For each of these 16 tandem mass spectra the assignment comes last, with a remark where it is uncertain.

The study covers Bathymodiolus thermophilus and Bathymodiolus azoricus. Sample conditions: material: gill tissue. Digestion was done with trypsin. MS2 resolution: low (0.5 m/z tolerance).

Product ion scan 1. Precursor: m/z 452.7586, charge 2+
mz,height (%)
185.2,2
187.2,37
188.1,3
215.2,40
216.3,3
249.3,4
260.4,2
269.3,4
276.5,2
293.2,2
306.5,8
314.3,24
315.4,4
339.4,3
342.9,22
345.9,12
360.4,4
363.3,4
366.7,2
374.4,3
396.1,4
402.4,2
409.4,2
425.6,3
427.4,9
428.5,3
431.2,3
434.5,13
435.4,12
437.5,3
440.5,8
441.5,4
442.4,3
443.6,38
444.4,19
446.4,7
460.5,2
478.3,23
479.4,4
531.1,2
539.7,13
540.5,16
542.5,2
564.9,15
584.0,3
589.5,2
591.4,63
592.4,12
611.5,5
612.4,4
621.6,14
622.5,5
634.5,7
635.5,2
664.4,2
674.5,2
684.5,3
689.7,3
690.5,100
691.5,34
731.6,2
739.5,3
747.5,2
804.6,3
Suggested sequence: KGKLDSEK (tentative)
Observed mass: 903.503 Da
What each peak is: y3 = 363.3, y4 = 478.3, y5 = 591.4, b3 = 314.3, b4 = 427.4, b5 = 542.5, b4-H2O = 409.4, b6-H2O = 611.5, precursor-H2O^2 = 443.6, b4 M+1 = 428.5, y4 M+1 = 479.4, y5 M+1 = 592.4

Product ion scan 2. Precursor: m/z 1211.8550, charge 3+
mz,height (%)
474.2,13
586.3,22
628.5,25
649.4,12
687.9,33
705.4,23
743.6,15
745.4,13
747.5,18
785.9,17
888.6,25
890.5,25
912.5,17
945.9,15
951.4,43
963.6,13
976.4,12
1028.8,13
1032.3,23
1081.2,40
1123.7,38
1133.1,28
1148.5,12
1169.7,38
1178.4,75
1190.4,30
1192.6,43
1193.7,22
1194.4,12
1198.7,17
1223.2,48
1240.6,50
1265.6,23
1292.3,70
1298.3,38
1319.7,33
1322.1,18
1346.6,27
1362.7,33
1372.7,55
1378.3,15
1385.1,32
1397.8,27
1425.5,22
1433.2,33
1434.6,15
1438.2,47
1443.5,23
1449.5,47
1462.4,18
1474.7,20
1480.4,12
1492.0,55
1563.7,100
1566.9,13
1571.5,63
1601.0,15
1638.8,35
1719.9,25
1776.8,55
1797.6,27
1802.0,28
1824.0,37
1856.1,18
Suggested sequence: no confident match
Observed mass: 3632.543 Da

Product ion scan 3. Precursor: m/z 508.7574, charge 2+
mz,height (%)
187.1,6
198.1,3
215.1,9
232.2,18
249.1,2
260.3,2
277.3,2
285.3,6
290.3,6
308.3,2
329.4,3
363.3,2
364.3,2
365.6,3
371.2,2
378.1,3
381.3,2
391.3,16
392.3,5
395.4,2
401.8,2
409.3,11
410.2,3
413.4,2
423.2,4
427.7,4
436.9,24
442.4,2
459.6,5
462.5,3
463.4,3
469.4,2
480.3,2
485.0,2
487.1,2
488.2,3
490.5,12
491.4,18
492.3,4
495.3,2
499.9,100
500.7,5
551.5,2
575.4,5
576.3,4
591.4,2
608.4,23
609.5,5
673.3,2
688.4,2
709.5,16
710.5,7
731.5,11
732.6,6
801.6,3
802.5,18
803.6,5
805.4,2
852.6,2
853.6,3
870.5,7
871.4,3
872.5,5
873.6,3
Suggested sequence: GSYTGQYLK (confident)
Theoretical neutral mass: 1015.4975 Da | Matched intensity: 54% | Observed mass: 1015.500 Da
What each peak is: y2 = 260.3, y4 = 551.5, y5 = 608.4, y6 = 709.5, y7 = 872.5, y7^2 = 436.9, b3 = 308.3, b4 = 409.3, b8 = 870.5, b3-H2O = 290.3, b4-H2O = 391.3, precursor-H2O^2 = 499.9, b4-H2O M+1 = 392.3, b4 M+1 = 410.2, y5 M+1 = 609.5, y6 M+1 = 710.5, b8 M+1 = 871.4, y7 M+1 = 873.6

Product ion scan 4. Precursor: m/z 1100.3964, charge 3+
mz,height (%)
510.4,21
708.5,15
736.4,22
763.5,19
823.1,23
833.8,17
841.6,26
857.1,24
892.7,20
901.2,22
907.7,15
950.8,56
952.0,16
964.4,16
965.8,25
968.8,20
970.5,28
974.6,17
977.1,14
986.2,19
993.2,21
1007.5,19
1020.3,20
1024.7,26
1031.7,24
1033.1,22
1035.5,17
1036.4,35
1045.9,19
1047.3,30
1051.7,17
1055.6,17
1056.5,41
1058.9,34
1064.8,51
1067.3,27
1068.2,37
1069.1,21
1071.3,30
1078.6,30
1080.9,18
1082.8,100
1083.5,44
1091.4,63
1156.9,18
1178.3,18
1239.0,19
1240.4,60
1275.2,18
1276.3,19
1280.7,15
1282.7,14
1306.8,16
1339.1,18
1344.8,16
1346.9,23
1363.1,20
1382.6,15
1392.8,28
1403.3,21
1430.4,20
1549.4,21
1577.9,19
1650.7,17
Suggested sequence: no confident match
Observed mass: 3298.167 Da

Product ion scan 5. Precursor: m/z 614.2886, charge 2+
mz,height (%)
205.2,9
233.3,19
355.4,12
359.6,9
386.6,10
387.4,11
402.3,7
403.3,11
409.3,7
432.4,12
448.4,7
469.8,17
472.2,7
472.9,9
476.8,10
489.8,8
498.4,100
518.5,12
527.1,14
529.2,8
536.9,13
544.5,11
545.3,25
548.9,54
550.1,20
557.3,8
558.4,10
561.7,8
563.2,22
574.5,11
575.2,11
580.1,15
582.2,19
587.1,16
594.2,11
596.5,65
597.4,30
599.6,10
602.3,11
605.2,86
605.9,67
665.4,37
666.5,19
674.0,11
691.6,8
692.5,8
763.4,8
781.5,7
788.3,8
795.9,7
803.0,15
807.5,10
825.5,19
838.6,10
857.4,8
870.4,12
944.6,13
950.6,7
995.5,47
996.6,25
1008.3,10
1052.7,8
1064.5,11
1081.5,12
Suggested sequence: unidentified
Observed mass: 1226.563 Da

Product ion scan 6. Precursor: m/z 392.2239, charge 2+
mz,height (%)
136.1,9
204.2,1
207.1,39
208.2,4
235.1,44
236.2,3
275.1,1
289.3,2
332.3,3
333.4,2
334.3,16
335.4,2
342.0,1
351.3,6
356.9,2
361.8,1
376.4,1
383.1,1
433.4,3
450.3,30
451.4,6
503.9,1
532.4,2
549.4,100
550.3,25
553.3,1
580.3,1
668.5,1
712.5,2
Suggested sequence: AYVVFGK (leaning)
Observed mass: 782.433 Da
What each peak is: y2 = 204.2, y3 = 351.3, y4 = 450.3, y5 = 549.4, b2 = 235.1, b3 = 334.3, y5-NH3 = 532.4, a2 = 207.1, Imm-Y = 136.1, y4 M+1 = 451.4, y5 M+1 = 550.3

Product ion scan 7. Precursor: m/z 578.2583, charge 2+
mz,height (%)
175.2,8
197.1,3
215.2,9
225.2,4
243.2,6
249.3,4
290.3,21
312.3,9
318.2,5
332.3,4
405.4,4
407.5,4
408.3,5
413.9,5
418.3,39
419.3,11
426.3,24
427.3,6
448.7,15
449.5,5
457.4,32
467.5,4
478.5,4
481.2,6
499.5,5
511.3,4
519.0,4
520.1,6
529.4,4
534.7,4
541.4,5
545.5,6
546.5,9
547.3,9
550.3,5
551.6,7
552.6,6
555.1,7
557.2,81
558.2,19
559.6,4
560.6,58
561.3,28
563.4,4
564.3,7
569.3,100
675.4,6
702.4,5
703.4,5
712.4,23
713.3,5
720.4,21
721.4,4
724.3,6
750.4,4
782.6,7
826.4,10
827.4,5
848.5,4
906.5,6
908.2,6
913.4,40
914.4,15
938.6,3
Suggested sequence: EISNMYQDR (fairly confident)
Theoretical neutral mass: 1154.5026 Da | Matched intensity: 63% | Observed mass: 1154.502 Da
What each peak is: y1 = 175.2, y2 = 290.3, y3 = 418.3, y5 = 712.4, y6 = 826.4, y7 = 913.4, y7^2 = 457.4, b2 = 243.2, y4-H2O = 563.4, y4-NH3 = 564.3, b2-H2O = 225.2, b3-H2O = 312.3, b4-H2O = 426.3, b5-H2O = 557.2, b6-H2O = 720.4, b7-H2O = 848.5, a2 = 215.2, precursor-H2O^2 = 569.3, y3 M+1 = 419.3, b5-H2O M+1 = 558.2, y5 M+1 = 713.3, y6 M+1 = 827.4, y7 M+1 = 914.4

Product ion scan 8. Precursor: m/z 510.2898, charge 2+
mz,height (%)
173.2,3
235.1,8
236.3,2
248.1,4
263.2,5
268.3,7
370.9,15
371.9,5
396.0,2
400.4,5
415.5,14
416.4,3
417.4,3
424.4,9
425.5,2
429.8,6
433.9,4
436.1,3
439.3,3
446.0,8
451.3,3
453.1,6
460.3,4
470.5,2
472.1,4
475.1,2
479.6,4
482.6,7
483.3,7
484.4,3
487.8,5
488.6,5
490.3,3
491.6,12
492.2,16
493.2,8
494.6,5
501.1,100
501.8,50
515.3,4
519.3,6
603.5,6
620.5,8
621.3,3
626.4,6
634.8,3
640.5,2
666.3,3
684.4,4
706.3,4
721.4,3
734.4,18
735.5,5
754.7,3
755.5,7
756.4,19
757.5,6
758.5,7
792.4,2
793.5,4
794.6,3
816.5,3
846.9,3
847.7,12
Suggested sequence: ATLNTTVATK (leaning)
Observed mass: 1018.565 Da
What each peak is: y2 = 248.1, y5 = 519.3, y6 = 620.5, y7 = 734.4, y8 = 847.7, y8^2 = 424.4, b2 = 173.2, y8-H2O^2 = 415.5, b3-H2O = 268.3, b5-H2O = 483.3, b7-NH3 = 684.4, y7 M+1 = 735.5

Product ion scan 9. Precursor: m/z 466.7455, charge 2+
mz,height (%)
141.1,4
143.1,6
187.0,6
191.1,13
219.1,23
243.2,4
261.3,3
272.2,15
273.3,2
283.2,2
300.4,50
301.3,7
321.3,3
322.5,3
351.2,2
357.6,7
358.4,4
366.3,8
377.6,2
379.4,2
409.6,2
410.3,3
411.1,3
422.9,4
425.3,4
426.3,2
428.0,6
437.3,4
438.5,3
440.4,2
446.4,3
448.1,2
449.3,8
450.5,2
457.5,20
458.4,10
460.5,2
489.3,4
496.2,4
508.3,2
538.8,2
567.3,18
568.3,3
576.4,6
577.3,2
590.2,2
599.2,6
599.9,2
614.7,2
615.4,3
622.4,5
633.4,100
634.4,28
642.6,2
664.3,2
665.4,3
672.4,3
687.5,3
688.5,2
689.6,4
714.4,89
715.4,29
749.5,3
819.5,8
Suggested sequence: LWGSIDGGK (leaning)
Observed mass: 931.476 Da
What each peak is: y3 = 261.3, y5 = 489.3, y6 = 576.4, y7 = 633.4, y8 = 819.5, b2 = 300.4, b6 = 672.4, y3-H2O = 243.2, y7-H2O = 615.4, a2 = 272.2, y6 M+1 = 577.3, y7 M+1 = 634.4

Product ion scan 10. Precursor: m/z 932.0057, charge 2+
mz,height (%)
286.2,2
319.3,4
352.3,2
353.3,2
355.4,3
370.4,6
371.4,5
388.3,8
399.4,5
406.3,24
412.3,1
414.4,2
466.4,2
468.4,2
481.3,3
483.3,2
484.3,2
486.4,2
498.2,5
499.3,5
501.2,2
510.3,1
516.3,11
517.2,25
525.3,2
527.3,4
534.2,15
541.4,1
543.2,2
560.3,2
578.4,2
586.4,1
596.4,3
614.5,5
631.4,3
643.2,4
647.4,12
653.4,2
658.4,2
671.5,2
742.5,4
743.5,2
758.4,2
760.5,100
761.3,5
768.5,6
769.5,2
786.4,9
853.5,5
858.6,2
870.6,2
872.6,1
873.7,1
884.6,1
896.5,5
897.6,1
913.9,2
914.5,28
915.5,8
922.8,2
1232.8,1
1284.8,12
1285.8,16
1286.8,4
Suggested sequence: not identified
Observed mass: 1861.997 Da

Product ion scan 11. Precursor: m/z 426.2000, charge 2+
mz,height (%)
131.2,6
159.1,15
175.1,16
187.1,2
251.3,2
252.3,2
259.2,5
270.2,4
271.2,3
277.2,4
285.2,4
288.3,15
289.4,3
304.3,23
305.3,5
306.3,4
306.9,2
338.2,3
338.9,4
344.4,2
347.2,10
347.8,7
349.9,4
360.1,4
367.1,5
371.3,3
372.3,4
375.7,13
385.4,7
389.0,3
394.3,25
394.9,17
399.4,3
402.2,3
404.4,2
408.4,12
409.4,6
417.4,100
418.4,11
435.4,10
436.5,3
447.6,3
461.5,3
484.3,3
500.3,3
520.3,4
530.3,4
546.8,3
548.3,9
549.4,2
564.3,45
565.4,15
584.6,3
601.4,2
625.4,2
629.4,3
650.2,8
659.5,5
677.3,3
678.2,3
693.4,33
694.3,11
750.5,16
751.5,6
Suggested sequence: TGEM[+15.9949]IER (fairly confident)
Theoretical neutral mass: 850.3855 Da | Matched intensity: 43% | Observed mass: 850.385 Da
What each peak is: y2 = 304.3, y4 = 564.3, y5 = 693.4, y5^2 = 347.2, y6 = 750.5, y6^2 = 375.7, b2 = 159.1, b3 = 288.3, b4 = 435.4, b5 = 548.3, y3-H2O = 399.4, b3-H2O = 270.2, b5-H2O = 530.3, a2 = 131.2, b4 M+1 = 436.5, b5 M+1 = 549.4, y4 M+1 = 565.4, y5 M+1 = 694.3, y6 M+1 = 751.5

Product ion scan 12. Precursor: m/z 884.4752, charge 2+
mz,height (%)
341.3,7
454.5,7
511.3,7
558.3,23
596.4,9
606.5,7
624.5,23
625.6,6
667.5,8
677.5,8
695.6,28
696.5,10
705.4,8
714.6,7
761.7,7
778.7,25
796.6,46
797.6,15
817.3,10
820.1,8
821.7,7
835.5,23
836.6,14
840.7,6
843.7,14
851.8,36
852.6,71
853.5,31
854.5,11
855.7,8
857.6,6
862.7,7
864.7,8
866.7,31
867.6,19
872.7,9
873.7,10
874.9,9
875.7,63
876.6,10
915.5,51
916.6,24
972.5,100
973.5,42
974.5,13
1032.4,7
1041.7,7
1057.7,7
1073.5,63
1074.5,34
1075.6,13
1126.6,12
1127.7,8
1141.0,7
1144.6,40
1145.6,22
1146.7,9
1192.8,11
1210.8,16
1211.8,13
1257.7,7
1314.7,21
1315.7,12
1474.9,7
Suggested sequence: unassigned
Observed mass: 1766.936 Da

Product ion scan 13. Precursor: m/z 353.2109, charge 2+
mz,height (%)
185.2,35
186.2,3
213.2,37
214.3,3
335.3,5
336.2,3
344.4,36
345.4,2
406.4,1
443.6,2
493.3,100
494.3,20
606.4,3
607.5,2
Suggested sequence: VISTSAK (leaning)
Observed mass: 704.407 Da
What each peak is: y5 = 493.3, y6 = 606.4, b2 = 213.2, a2 = 185.2, precursor-H2O^2 = 344.4, y5 M+1 = 494.3

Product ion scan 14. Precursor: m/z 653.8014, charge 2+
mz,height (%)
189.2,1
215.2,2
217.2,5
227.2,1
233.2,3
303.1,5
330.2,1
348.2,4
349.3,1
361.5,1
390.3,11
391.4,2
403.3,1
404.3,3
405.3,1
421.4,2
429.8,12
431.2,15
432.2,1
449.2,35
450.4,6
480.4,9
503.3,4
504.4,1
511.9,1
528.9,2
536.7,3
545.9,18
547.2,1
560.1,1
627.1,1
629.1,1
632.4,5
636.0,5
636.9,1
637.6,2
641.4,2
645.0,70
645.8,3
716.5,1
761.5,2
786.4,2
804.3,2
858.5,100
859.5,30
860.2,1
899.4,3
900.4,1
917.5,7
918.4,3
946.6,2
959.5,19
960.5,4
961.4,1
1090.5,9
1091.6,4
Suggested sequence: unassigned
Observed mass: 1305.588 Da

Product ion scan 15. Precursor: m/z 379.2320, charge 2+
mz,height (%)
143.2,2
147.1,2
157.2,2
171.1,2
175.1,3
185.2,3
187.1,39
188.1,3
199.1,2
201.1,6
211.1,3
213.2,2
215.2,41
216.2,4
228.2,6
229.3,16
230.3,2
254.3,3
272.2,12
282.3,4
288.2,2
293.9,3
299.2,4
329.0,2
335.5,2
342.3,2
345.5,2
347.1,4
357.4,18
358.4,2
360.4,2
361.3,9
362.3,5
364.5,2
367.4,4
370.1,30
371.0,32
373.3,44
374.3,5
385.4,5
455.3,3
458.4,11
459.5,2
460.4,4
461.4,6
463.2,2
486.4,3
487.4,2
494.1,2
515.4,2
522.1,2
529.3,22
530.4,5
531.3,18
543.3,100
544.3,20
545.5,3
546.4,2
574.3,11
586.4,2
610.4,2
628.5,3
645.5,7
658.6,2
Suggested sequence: none found
Observed mass: 756.449 Da

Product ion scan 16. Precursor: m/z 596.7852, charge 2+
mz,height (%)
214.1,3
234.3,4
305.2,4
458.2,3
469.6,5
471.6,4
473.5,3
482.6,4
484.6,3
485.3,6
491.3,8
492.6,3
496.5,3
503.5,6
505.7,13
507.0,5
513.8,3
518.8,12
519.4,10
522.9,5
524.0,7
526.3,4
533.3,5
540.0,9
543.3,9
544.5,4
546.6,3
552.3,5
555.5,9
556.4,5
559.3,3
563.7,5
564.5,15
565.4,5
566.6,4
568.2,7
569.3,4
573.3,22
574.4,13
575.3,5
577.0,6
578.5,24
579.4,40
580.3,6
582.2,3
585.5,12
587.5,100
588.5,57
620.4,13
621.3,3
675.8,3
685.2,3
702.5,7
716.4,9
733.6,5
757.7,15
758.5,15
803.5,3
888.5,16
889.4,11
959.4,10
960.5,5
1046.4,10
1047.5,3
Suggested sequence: RGMLDEGEASK (fairly confident)
Theoretical neutral mass: 1191.5554 Da | Matched intensity: 38% | Observed mass: 1191.556 Da
What each peak is: y2 = 234.3, y3 = 305.2, y5 = 491.3, y6 = 620.4, y10^2 = 518.8, b2 = 214.1, b4 = 458.2, b5 = 573.3, b6 = 702.5, b8 = 888.5, b9 = 959.4, b10 = 1046.4, b6-NH3 = 685.2, precursor-H2O^2 = 587.5, y6 M+1 = 621.3, b8 M+1 = 889.4, b9 M+1 = 960.5, b10 M+1 = 1047.5